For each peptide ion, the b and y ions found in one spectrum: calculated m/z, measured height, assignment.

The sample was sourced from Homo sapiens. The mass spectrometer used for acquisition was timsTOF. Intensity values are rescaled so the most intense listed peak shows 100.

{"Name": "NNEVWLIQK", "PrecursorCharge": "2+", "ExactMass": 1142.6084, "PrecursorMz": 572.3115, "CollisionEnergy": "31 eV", "MZ": [229.0931,275.1714,358.1357,388.2554,457.2041,501.3395,643.2834,687.4188,756.3675,786.4872,869.4516,915.5298,997.5101,1029.5728], "rel_int": [26,34,83,57,16,49,19,90,20,100,16,75,26,26], "label": ["b(2)+","y(2)+","b(3)+","y(3)+","b(4)+","y(4)+","b(5)+","y(5)+","b(6)+","y(6)+","b(7)+","y(7)+","b(8)+","y(8)+"]}

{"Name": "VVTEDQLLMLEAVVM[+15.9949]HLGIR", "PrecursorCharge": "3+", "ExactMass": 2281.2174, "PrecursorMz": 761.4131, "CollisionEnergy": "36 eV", "MZ": [288.2030,300.1918,345.2245,458.3085,544.2613,595.3674,627.3553,672.3199,692.8756,742.4028,749.4177,785.4040,805.9597,841.4713,927.5024,940.5397,992.0237,1011.5768,1042.5476,1092.0818,1140.6194,1142.6125,1271.6552,1342.6923,1497.8280], "rel_int": [41,49,100,15,36,26,51,34,53,37,17,21,66,29,39,14,65,24,61,21,26,22,26,34,38], "label": ["y(2)+","b(3)+","y(3)+","y(4)+","b(5)+","y(5)+","y(11)++","b(6)+","y(12)++","y(6)+","y(13)++","b(7)+","y(14)++","y(7)+","y(16)++","y(8)+","y(17)++","y(9)+","y(18)++","y(19)++","y(10)+","b(10)+","b(11)+","b(12)+","y(13)+"]}

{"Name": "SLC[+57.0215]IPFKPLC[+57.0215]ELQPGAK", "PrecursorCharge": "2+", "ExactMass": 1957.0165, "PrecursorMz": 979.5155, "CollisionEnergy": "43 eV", "MZ": [361.1540,372.2242,474.2381,846.4542,1015.5241,1056.5911,1112.5769,1484.7930,1586.8069], "rel_int": [47,45,100,53,40,26,36,57,34], "label": ["b(3)+","y(4)+","b(4)+","b(7)+","y(9)+","b(9)+","y(10)+","y(13)+","b(13)+"]}

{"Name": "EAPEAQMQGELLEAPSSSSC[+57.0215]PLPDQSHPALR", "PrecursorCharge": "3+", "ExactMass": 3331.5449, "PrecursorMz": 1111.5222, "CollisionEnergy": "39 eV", "MZ": [456.2929,498.2195,510.7647,626.2780,695.8484,757.3185,885.3771,918.4389,953.9575,1075.0208,1184.5253,1224.5948,1288.6241,1297.6093,1354.1444,1426.6519], "rel_int": [42,59,32,28,100,34,44,79,46,34,90,70,45,23,74,15], "label": ["y(4)+","b(5)+","y(9)++","b(6)+","y(12)++","b(7)+","b(8)+","y(17)++","y(18)++","y(20)++","b(11)+","y(23)++","y(24)++","b(12)+","y(25)++","b(13)+"]}

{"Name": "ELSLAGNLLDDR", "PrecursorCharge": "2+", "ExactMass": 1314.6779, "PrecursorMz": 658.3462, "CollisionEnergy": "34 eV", "MZ": [243.1339,330.1660,405.1729,443.2500,514.2871,518.2569,571.3086,745.3839,802.4053,873.4424,986.5266,1073.5586,1186.6426], "rel_int": [45,29,20,12,15,16,10,47,100,26,36,59,7], "label": ["b(2)+","b(3)+","y(3)+","b(4)+","b(5)+","y(4)+","b(6)+","y(6)+","y(7)+","y(8)+","y(9)+","y(10)+","y(11)+"]}

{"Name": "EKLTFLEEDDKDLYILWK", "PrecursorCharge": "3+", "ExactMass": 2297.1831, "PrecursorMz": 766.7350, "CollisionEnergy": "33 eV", "MZ": [333.1921,371.2289,446.2762,472.2766,559.3602,597.3319,619.3450,674.8352,719.3666,722.4236,732.3486,732.4291,783.8879,835.5076,840.4300,870.4224,913.9642,926.9644,950.5346,964.4880,983.5064,990.5142,1021.0300,1105.5411,1220.5681,1308.6835,1348.6631], "rel_int": [59,43,53,100,36,49,38,71,49,48,39,23,28,35,36,30,58,83,35,56,27,94,25,31,21,45,46], "label": ["y(2)+","b(3)+","y(3)+","b(4)+","y(4)+","y(9)++","b(5)+","b(11)++","y(11)++","y(5)+","b(12)++","b(6)+","y(12)++","y(6)+","y(13)++","b(14)++","y(14)++","b(15)++","y(7)+","y(15)++","b(16)++","b(8)+","y(16)++","b(9)+","b(10)+","y(10)+","b(11)+"]}

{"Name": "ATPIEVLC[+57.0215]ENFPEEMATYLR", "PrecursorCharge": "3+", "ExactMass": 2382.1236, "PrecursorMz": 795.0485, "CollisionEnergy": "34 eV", "MZ": [270.1448,512.2715,555.2684,611.3399,623.3511,628.8026,724.4240,754.3916,830.3607,883.4342,1109.5295], "rel_int": [56,82,66,100,84,70,78,39,88,28,60], "label": ["b(3)+","b(5)+","y(9)++","b(6)+","y(5)+","y(10)++","b(7)+","y(6)+","y(13)++","y(7)+","y(9)+"]}

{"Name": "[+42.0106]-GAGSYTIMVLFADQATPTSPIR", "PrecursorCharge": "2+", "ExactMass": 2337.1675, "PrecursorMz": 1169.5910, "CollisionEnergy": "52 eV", "MZ": [385.2558,472.2878,573.3355,579.2409,670.3882,692.3250,771.4359,823.3655,842.4730,922.4339,970.5316,1035.5179,1085.5586,1156.5957,1182.5863,1303.6641,1416.7482,1515.8165], "rel_int": [100,37,46,77,94,52,88,71,43,65,35,23,32,30,34,39,36,18], "label": ["y(3)+","y(4)+","y(5)+","b(6)+","y(6)+","b(7)+","y(7)+","b(8)+","y(8)+","b(9)+","y(9)+","b(10)+","y(10)+","y(11)+","b(11)+","y(12)+","y(13)+","y(14)+"]}

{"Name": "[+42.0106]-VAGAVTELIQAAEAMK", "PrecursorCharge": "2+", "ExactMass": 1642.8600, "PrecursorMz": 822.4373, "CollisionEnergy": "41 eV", "MZ": [278.1533,341.1819,349.1904,440.2504,478.2330,541.2980,549.2701,620.3073,670.3406,748.3658,783.4247,861.4499,896.5088,974.5339,1024.5674,1095.6045,1103.5765,1204.6241,1303.6926,1366.7213], "rel_int": [100,59,81,42,36,53,53,42,33,71,31,25,48,46,30,19,31,48,43,41], "label": ["y(2)+","b(4)+","y(3)+","b(5)+","y(4)+","b(6)+","y(5)+","y(6)+","b(7)+","y(7)+","b(8)+","y(8)+","b(9)+","y(9)+","b(10)+","b(11)+","y(10)+","y(11)+","y(12)+","b(14)+"]}

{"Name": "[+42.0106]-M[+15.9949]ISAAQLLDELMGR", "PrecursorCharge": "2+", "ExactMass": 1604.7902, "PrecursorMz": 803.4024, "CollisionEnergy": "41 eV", "MZ": [232.1404,303.1373,363.1809,390.1693,461.2065,476.2650,532.2436,605.3076,660.3021,720.3345,773.3862,833.4186,886.4703,946.5026,1074.5612,1145.5983,1216.6354,1303.6675,1416.7516], "rel_int": [41,41,56,85,50,29,100,32,28,47,23,69,15,30,37,16,52,33,14], "label": ["y(2)+","b(2)+","y(3)+","b(3)+","b(4)+","y(4)+","b(5)+","y(5)+","b(6)+","y(6)+","b(7)+","y(7)+","b(8)+","y(8)+","y(9)+","y(10)+","y(11)+","y(12)+","y(13)+"]}

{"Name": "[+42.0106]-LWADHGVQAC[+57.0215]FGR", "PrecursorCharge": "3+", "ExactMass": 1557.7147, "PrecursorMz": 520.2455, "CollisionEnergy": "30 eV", "MZ": [232.1404,361.6665,379.2088,413.2183,475.2299,516.2456,528.2453,539.2395,609.2776,610.2766,702.3173,722.3256,738.3351,837.4036,894.4250,1031.4840,1146.5109], "rel_int": [56,41,43,61,69,100,19,69,58,39,61,19,37,36,42,24,40], "label": ["y(2)+","b(6)++","y(3)+","b(3)+","b(8)++","y(9)++","b(4)+","y(4)+","y(11)++","y(5)+","y(12)++","b(6)+","y(6)+","y(7)+","y(8)+","y(9)+","y(10)+"]}